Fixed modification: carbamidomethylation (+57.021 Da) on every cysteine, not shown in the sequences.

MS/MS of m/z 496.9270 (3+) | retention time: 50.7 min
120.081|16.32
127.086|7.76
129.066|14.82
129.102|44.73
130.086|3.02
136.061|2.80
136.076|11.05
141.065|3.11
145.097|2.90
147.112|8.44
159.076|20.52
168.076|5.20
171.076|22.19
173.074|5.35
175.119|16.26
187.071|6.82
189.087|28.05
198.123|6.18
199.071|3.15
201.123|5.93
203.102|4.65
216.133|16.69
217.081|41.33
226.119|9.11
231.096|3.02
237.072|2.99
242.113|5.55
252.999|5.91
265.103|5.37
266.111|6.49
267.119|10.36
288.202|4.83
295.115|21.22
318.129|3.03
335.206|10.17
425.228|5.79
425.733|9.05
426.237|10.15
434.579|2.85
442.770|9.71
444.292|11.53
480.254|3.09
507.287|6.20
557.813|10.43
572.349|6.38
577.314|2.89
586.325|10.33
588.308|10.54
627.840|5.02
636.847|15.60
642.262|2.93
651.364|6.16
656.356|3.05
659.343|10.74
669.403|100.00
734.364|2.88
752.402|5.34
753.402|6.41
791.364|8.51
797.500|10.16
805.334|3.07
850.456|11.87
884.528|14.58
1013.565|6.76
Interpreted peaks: 141.07 is int TG-H2O | 159.08 is int TG | 175.12 is y1 | 189.09 is a2 | 198.12 is int PQ-CO | 199.07 is b2-H2O | 203.10 is int TE-CO | 216.13 is int SK | 217.08 is b2 | 226.12 is int PQ | 231.10 is int TE | 288.20 is y2 | 318.13 is b3 | 335.21 is y6++ | 442.77 is y8++ | 444.29 is y4 | 507.29 is y9++ | 557.81 is y10++ | 572.35 is y5 | 577.31 is y11-H2O++ | 586.33 is y11++ | 627.84 is y12-H2O++ | 636.85 is y12++ | 669.40 is y6 | 797.50 is y7 | 884.53 is y8 | 1013.57 is y9
Proposed sequence: TDTGTESKPQGVIR (very high, 99%)
Calculated mass: 1487.7580 Da
Error: +0.8 ppm
Bonds covered: 11 of 13
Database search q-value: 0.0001
Order not fixed by the main ion series: T1-D2, G11-V12

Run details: Organisms in this study: Macaca mulatta and Rattus norvegicus. The protease used was trypsin. Recorded on Q Exactive.